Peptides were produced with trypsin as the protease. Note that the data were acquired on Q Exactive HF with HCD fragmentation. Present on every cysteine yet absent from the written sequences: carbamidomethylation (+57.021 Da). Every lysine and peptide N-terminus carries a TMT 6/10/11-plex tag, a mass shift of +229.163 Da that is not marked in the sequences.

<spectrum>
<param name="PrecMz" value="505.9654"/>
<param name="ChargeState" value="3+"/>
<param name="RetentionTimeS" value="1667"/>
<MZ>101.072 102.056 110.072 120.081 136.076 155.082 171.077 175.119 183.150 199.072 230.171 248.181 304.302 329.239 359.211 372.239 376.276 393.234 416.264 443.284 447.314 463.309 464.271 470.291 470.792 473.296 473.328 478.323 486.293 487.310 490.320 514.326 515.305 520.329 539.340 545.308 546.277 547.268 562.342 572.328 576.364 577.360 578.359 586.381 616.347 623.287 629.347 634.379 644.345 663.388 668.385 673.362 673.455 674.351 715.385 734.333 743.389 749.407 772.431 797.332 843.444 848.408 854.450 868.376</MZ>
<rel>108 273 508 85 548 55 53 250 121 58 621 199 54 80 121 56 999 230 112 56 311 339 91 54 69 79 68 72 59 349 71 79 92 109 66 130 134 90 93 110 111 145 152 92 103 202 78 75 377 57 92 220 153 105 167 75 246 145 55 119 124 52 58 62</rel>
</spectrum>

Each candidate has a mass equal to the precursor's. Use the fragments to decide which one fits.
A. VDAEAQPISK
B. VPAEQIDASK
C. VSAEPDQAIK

The answer is A. Totals of matched b and y ions: 8 for A, 3 for B and 5 for C.

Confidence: 99%
Peak assignments: imm Q 101.072; imm E 102.056; intact tag 230.171; b1 329.239; y1 376.276; y2 463.309; a3 487.310; b3 515.305; b4 644.345; y4 673.455; b5 715.385; b6 843.444